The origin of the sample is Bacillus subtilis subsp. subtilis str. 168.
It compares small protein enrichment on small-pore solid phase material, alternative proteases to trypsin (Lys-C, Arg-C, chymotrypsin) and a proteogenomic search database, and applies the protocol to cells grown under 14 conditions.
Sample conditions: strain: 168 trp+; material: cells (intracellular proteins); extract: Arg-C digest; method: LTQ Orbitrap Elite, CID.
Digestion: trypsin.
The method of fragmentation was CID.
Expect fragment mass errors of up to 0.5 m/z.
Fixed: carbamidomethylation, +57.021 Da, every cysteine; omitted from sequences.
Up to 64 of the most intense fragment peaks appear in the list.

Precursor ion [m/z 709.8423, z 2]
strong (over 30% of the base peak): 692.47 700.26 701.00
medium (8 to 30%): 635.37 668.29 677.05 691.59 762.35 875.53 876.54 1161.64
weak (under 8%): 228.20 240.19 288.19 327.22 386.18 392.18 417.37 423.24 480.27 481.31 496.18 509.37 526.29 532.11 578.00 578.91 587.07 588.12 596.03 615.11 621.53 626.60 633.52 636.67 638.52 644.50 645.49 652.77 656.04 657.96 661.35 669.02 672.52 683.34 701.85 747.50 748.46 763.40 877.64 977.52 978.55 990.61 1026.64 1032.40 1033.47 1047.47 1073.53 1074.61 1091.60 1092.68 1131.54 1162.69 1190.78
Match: EKNGDITEDELR (near certain)
Mods: none
Molecular formula: C57H95N17O25
Error: +1.1 ppm
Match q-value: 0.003
Taxon: Bacillus subtilis
Precursor neutral mass: 1417.670 Da
Order not fixed by the main ion series: E1-K2, G4-D5, L11-R12
What each peak is: b2-H2O at 240.19, y2 at 288.19, y3 at 417.37, b5-H2O at 526.29, y4 at 532.11, y5 at 661.35, p-H2O^2 at 701.00, y6 at 762.35, y6 13C at 763.40, y7 at 875.53, y9 at 1047.47, b10 at 1131.54, y10 at 1161.64, y10 13C at 1162.69